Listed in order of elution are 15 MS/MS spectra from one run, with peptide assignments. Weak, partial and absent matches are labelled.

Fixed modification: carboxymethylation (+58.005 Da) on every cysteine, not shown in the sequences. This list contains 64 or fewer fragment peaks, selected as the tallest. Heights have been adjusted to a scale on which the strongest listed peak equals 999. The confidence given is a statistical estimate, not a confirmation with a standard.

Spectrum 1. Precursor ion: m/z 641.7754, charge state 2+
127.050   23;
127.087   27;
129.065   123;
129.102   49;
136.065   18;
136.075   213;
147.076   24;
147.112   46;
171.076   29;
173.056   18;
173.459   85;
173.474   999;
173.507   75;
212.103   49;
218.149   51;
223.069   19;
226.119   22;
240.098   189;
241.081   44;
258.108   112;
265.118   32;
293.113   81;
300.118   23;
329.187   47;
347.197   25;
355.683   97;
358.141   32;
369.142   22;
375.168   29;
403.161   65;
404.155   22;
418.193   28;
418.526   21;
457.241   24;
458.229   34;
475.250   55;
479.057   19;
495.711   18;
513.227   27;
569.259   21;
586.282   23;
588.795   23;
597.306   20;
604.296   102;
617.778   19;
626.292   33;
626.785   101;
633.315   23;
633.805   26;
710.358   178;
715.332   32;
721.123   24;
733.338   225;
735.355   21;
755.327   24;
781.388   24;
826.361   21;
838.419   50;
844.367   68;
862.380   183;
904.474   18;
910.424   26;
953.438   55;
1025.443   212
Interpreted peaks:
y1 +K: 147.112
y2 +A: 218.149
y3 +E: 347.197
y4 +Q: 475.250
y5 +E: 604.296
y6 +E: 733.338
y7 +E: 862.380
y8 +Y: 1025.443
y8++: 513.227
b2 +EQ: 258.108
y1-H2O: 129.102
y3-H2O: 329.187
y4-H2O: 457.241
y4-NH3: 458.229
y5-H2O: 586.282
y6-H2O: 715.332
y7-H2O: 844.367
b2-H2O: 240.098
b2-NH3: 241.081
b3-H2O: 403.161
imm Y: 136.075
Candidate sequences: {"EQYEEEQEAK": "99%"}
Elemental formula: C53H79N13O24 | Error: +0.1 ppm | Intensity explained: 41%

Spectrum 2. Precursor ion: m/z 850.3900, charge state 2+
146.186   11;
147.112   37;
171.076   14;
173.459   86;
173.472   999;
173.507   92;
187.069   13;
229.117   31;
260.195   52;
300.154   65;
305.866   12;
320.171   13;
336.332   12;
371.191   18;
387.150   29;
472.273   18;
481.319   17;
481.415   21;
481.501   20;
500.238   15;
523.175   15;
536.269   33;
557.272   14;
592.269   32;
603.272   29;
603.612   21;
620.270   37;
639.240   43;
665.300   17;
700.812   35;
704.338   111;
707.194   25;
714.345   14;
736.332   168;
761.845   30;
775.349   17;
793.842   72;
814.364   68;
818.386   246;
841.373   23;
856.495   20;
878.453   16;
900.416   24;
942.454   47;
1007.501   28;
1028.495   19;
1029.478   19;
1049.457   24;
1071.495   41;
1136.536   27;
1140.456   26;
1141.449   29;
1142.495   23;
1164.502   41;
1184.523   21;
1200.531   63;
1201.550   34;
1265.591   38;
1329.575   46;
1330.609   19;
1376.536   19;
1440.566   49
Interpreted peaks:
y1 +K: 147.112
y2 +I: 260.195
y4 +M(+15.99)E: 536.269
y6 +YD: 814.364
y7 +K: 942.454
y8 +E: 1071.495
y9 +E: 1200.531
y10 +E: 1329.575
y10++: 665.300
y11++ +A: 700.812
y12++ +A: 736.332
y13++ +D: 793.842
b2 +ID: 229.117
b3 +A: 300.154
b4 +A: 371.191
b5 +E: 500.238
b9: 1049.457
b10 +D: 1164.502
b12 +M(+15.99)E: 1440.566
y4-CH4SO: 472.273
y7-CH4SO: 878.453
y8-CH4SO: 1007.501
y9-CH4SO: 1136.536
y9-NH3++: 592.269
y13-CH4SO++: 761.845
precursor-CH4SO++: 818.386
precursor-H2O++: 841.373
int(DAAE): 387.150
Candidate sequences: {"IDAAEEEKYDM(+15.99)EIK": "99%"}
Elemental formula: C72H114N16O29S | Error: -0.2 ppm | Intensity explained: 42%

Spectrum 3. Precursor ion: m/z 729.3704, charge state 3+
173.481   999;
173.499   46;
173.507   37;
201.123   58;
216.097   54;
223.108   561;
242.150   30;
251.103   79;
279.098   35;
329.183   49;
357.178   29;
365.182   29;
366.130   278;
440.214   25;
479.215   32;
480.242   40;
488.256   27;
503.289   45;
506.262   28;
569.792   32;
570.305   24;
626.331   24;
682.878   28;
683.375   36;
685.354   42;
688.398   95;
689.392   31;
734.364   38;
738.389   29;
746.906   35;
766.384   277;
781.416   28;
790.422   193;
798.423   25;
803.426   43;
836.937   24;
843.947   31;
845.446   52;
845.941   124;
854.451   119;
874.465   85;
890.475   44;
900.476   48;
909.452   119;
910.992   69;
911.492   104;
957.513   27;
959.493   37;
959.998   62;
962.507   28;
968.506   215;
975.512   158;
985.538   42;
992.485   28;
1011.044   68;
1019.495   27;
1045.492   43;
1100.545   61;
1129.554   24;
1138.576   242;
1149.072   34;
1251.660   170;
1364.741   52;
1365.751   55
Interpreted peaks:
y6: 688.398
y7 +D: 803.426
y8 +A: 874.465
y9 +T: 975.512
y9++: 488.256
y10 +Y: 1138.576
y10++: 569.792
y11 +L: 1251.660
y11++: 626.331
y12 +I: 1364.741
y12++: 682.878
y13++ +Q: 746.906
y14++ +S: 790.422
y15++ +Q: 854.451
y16++ +L: 910.992
y17++ +D: 968.506
b2 +SY: 251.103
b3 +D: 366.130
b4 +L: 479.215
y13-NH3++: 738.389
y14-H2O++: 781.416
y15-H2O++: 845.446
y15-NH3++: 845.941
y17-H2O++: 959.493
y17-NH3++: 959.998
a2: 223.108
int(QS): 216.097
int(LQ): 242.150
int(YD): 279.098
int(LQS): 329.183
int(DLQ): 357.178
y12++ 13C: 683.375
y16++ 13C: 911.492
y12 13C: 1365.751
Candidate sequences: {"SYDLQSQILYTADGKENLK": "99%"}
Elemental formula: C96H152N24O34 | Error: -0.4 ppm | Intensity explained: 58%

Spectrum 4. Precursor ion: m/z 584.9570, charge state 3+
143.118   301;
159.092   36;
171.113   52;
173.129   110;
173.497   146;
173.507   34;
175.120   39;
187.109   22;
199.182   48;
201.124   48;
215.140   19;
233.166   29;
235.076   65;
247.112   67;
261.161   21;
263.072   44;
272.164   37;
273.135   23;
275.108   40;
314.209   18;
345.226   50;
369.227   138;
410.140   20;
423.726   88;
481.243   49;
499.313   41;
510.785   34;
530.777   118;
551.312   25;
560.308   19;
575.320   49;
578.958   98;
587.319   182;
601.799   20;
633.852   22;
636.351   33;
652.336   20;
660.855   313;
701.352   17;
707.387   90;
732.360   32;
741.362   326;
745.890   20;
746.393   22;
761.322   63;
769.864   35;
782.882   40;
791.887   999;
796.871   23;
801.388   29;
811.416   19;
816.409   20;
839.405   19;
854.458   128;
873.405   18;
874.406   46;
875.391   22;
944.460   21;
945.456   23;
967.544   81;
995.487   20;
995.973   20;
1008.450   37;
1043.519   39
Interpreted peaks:
y1 +R: 175.120
y3 +GL: 345.226
y5 +TE: 575.320
y7++ +RD: 423.726
y8++ +D: 481.243
y9++ +V: 530.777
y10++ +L: 587.319
y11++ +F: 660.855
y12++ +C: 741.362
y13++ +T: 791.887
b2 +GI: 171.113
b3 +T: 272.164
y8-NH3: 944.460
y9-NH3: 1043.519
y11-NH3++: 652.336
y12-H2O++: 732.360
y13-H2O++: 782.882
a2: 143.118
precursor-H2O+++: 578.958
int(IT): 215.140
int(FL-CO): 233.166
int(TC-CO): 235.076
int(FL): 261.161
int(TC): 263.072
int(TCF): 410.140
y8-NH3 13C: 945.456
Candidate sequences: {"GITCFLVDRDTEGLR": "99%"}
Elemental formula: C74H121N21O26S | Error: -1.2 ppm | Intensity explained: 65%

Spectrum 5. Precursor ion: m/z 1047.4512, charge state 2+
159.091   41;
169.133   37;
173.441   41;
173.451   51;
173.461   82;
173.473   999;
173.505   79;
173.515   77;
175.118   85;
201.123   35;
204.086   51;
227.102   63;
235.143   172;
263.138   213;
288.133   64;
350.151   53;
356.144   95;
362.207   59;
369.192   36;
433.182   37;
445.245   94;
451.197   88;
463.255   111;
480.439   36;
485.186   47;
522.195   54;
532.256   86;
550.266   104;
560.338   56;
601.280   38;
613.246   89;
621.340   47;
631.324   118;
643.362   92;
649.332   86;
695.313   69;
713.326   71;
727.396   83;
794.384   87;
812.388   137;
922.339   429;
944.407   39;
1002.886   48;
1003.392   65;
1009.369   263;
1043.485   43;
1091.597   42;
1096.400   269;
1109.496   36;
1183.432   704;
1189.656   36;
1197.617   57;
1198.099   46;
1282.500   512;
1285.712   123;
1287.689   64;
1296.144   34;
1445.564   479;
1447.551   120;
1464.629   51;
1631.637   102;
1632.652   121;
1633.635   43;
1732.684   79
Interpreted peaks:
y1 +R: 175.118
y4 +CAD: 522.195
y8: 922.339
y9 +S: 1009.369
y10 +S: 1096.400
y11 +S: 1183.432
y12 +V: 1282.500
y13 +Y: 1445.564
y14 +W: 1631.637
y15 +T: 1732.684
b2 +YV: 263.138
b3 +V: 362.207
b4 +T: 463.255
b5 +W: 649.332
b6 +Y: 812.388
b4-H2O: 445.245
b5-H2O: 631.324
b6-H2O: 794.384
a2: 235.143
a5: 621.340
int(VT): 201.123
int(TW): 288.133
int(WY): 350.151
int(TWY-H2O): 433.182
int(TWY): 451.197
int(VTWY): 550.266
imm W: 159.091
y14 13C: 1632.652
Candidate sequences: {"YVVTWYVSSSPCAACADR": "99%"}
Elemental formula: C91H132N22O31S2 | Error: +0.4 ppm | Intensity explained: 60%

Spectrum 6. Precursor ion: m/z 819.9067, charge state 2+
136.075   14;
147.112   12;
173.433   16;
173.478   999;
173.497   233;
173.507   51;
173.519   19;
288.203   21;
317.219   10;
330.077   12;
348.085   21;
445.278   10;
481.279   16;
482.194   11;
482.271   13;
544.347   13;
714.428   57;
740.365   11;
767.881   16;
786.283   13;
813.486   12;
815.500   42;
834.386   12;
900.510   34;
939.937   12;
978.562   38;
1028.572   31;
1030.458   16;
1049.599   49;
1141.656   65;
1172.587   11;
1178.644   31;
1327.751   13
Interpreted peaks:
y1 +K: 147.112
y3 +GL: 317.219
y4 +Q: 445.278
y5 +V: 544.347
y8 +TGI: 815.500
y9 +Y: 978.562
y10 +A: 1049.599
y11 +E: 1178.644
b3 +EGC: 348.085
b3-H2O: 330.077
imm Y: 136.075
Candidate sequences: {"EGCLEAYTGIVQGLK": "90%"}
Elemental formula: C71H115N17O25S | Error: +1.1 ppm | Intensity explained: 13%
Likely co-fragmented peptide: ALQSVLQSVPLSELR, 2+, precursor 820.47. Ions: y2 288.203, y7 813.486, y8 900.510, y9 1028.572, y10 1141.656

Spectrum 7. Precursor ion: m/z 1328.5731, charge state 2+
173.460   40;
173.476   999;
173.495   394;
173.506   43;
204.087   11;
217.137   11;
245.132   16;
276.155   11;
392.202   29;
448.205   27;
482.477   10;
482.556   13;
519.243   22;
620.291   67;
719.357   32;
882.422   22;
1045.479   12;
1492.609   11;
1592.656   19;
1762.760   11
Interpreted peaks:
y2 +EK: 276.155
y4 +GD: 448.205
y5 +A: 519.243
y6 +T: 620.291
y7 +V: 719.357
y8 +Y: 882.422
y9 +Y: 1045.479
y14: 1592.656
y16 +GL: 1762.760
b2 +IM: 245.132
b3 +F: 392.202
a2: 217.137
Candidate sequences: {"IMFINNCGLTDDSEYYVTAGDEK": "99%"}
Elemental formula: C114H170N26O43S2 | Error: -1.5 ppm | Intensity explained: 16%

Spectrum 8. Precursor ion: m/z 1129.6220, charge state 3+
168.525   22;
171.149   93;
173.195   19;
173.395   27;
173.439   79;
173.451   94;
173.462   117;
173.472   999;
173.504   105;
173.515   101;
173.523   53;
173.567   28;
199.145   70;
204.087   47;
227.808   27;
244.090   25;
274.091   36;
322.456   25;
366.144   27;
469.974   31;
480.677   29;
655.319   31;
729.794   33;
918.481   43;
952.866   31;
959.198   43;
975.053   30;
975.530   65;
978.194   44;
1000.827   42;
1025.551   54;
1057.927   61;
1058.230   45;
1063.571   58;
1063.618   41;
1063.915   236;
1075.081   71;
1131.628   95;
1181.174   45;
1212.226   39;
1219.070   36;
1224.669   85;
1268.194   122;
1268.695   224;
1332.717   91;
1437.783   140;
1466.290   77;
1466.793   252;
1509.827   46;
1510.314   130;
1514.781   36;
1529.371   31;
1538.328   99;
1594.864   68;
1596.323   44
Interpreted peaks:
y18++: 918.481
y20++ +TI: 1025.551
y21++ +V: 1075.081
y22++ +L: 1131.628
y23++ +V: 1181.174
y24++ +S: 1224.669
y25++ +S: 1268.194
y26++ +E: 1332.717
y28++ +PL: 1437.783
y29++ +G: 1466.290
y30++ +S: 1509.827
y31++ +G: 1538.328
y32++ +L: 1594.864
b2 +VV: 199.145
a2: 171.149
y25++ 13C: 1268.695
y29++ 13C: 1466.793
Candidate sequences: {"VVLGSGPLESSVLVTIEASDSGTGSIPRPIPPVR": "90%"}
Elemental formula: C149H252N40O49 | Error: -0.4 ppm | Intensity explained: 36%

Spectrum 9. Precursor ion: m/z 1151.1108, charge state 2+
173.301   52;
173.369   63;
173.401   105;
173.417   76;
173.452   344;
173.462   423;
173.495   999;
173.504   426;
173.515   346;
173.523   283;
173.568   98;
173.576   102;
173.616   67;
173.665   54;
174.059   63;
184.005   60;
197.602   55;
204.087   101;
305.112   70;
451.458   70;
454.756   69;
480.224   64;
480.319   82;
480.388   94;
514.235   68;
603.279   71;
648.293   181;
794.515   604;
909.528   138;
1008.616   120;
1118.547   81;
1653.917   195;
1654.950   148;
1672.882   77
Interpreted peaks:
y8: 794.515
y9 +D: 909.528
y10 +V: 1008.616
y16: 1653.917
b6: 648.293
int(PAVVL): 480.319
Candidate sequences: {"DALANYPNFTSVVDPPAVVLAK": "60%"}

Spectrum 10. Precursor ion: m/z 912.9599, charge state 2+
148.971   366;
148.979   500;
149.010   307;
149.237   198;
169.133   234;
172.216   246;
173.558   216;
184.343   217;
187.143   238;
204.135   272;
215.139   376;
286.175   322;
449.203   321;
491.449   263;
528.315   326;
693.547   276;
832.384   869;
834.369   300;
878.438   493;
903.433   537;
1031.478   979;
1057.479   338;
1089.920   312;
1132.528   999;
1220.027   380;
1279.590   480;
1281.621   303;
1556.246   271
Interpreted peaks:
y2 +GK: 204.135
y10: 832.384
y13 +GAA: 1031.478
y14 +T: 1132.528
y15 +F: 1279.590
b2 +TL: 215.139
b3 +A: 286.175
b5-H2O: 528.315
a2: 187.143
Candidate sequences: {"TLAFLFTGAAGADAEAGGGK": "90%"}
Elemental formula: C81H125N21O27 | Error: -0.1 ppm | Intensity explained: 44%

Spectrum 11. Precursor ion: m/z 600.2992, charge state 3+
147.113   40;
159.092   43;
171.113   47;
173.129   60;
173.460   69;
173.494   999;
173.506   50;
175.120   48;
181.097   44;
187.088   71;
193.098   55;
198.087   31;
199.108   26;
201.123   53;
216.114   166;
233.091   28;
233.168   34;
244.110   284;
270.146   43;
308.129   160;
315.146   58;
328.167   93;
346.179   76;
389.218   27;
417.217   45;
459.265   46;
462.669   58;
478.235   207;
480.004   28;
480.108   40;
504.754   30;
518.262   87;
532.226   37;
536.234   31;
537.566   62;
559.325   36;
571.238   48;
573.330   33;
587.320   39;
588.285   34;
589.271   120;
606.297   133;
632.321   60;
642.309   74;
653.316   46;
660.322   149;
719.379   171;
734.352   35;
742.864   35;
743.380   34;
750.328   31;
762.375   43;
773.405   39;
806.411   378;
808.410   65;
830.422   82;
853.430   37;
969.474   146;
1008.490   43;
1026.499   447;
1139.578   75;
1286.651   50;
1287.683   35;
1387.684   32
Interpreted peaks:
y1 +K: 147.113
y2 +C: 308.129
y4 +GL: 478.235
y5 +Q: 606.297
y6 +L: 719.379
y7 +S: 806.411
y8 +Y: 969.474
y9 +G: 1026.499
y10 +I: 1139.578
y11 +F: 1286.651
y12 +T: 1387.684
b2 +GW: 244.110
b3 +A: 315.146
b6 +PTF: 660.322
b7 +I: 773.405
b8 +G: 830.422
y5-NH3: 589.271
y9-H2O: 1008.490
y9-H2O++: 504.754
b6-H2O: 642.309
a2: 216.114
a6: 632.321
int(IG): 171.113
int(SL-CO): 173.129
int(PT-H2O): 181.097
int(PT): 199.108
int(SL): 201.123
int(APT): 270.146
int(PTF-H2O): 328.167
int(PTF): 346.179
int(APTF): 417.217
int(PTFI): 459.265
imm W: 159.092
Candidate sequences: {"GWAPTFIGYSLQGLCK": "99%"}
Elemental formula: C84H123N19O23S | Error: -0.1 ppm | Intensity explained: 60%

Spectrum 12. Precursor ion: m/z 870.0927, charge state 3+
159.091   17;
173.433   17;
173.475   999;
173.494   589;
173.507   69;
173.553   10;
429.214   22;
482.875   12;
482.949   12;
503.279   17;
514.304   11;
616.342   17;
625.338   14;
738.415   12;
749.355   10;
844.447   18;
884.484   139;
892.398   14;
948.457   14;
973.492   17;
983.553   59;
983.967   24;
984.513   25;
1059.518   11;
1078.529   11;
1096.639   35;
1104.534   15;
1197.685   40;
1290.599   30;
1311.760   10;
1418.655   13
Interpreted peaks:
y5: 616.342
y7 +DI: 844.447
y8 +E: 973.492
y9 +M: 1104.534
y11 +GE: 1290.599
y12 +Q: 1418.655
Candidate sequences: {"KKLETDISQM(+15.99)QGEMEDILQEAR": "90%"}
Elemental formula: C107H182N30O41S2 | Error: +1.6 ppm | Intensity explained: 5%
Likely co-fragmented peptide: LEWLTLVPNAVNLEK, 2+, precursor 869.99. Ions: b3 429.214, y4 503.279, y8 884.484, y9 983.553, y10 1096.639, y11 1197.685

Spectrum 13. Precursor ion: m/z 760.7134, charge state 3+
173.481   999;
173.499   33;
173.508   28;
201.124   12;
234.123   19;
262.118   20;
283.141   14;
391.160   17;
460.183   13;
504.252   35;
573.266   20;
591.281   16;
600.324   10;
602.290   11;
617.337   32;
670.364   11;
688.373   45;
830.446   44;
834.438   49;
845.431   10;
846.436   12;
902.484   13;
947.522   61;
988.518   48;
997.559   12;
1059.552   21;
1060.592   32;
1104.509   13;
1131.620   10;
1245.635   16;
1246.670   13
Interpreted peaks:
y4: 504.252
y5 +L: 617.337
y6 +A: 688.373
y8 +AA: 830.446
y10 +SA: 988.518
y11 +A: 1059.552
y17++: 845.431
b2 +NF: 262.118
b3 +E: 391.160
b5 +SL: 591.281
y6-H2O: 670.364
b4-H2O: 460.183
b5-H2O: 573.266
b10-H2O: 1104.509
a2: 234.123
Candidate sequences: {"NFESLPEAFSVASAAAALSQNR": "90%"}
Elemental formula: C99H154N28O34 | Error: +0.1 ppm | Intensity explained: 21%

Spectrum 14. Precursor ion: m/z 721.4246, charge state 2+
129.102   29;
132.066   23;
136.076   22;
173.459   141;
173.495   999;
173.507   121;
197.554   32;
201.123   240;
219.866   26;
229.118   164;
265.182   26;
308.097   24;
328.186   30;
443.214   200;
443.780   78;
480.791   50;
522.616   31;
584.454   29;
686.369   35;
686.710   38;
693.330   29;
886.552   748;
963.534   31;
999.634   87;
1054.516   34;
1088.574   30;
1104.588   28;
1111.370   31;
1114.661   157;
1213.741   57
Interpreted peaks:
y7: 886.552
y7++: 443.780
y8 +I: 999.634
y9 +D: 1114.661
y10 +V: 1213.741
b2 +DI: 229.118
b3 +V: 328.186
b4 +D: 443.214
a2: 201.123
Candidate sequences: {"DIVDIPQLFILR": "90%"}
Elemental formula: C68H112N16O18 | Error: +0.4 ppm | Intensity explained: 49%

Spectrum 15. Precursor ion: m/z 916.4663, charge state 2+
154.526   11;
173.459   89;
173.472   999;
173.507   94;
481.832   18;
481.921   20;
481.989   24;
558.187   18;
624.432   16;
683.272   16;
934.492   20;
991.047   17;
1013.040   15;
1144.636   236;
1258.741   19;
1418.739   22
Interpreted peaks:
y8: 934.492
y10 +PL: 1144.636
y12 +CI: 1418.739
b5-NH3: 558.187
Candidate sequences: {"GIDQCIPLFVEAALER": "60%"}

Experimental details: The sample under study is from Sus scrofa. Digestion of the proteins employed trypsin. Instrument: Orbitrap Fusion.